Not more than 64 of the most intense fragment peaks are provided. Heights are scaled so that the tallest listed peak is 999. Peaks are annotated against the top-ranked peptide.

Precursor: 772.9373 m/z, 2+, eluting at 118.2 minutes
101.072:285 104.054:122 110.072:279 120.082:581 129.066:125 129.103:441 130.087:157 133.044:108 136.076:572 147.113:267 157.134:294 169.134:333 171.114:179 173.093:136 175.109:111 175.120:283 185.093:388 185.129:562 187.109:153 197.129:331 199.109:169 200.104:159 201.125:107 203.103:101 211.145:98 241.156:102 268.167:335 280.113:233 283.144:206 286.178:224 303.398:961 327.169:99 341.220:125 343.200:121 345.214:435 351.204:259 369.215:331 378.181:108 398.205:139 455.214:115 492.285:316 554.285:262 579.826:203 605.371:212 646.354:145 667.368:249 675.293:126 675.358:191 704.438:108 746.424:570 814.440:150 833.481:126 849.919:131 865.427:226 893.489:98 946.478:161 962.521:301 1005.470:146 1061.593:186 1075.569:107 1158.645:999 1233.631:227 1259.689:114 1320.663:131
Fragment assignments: 120.082 [imm(F)], 129.103 [y1-H2O], 130.087 [y1-NH3], 147.113 [y1], 157.134 [a2], 185.129 [b2], 268.167 [b3-H2O], 286.178 [b3], 345.214 [y3], 369.215 [b4-H2O], 455.214 [int PVEE], 492.285 [y4], 554.285 [int PVEEV], 579.826 [y10++], 605.371 [y5], 667.368 [int PVEEVI], 704.438 [y6], 833.481 [y7], 962.521 [y8], 1061.593 [y9], 1158.645 [y10], 1259.689 [y11]
Peptide call: LATTPVEEVIFPTK (high)
Modified residues: none
Formula: C72H117N15O22
Calculated monoisotopic mass: 1543.8498 Da
Precursor error: +6.7 ppm
Bonds covered: 11 of 13
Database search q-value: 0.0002
Precursor neutral mass: 1543.860 Da
Peptide ends: one end was not made by the enzyme
Stretches of unproven order: L1-A2, P12-T13

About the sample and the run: The origin of the sample is Drosophila melanogaster. enzyme=trypsin. Which fragmentation method? HCD.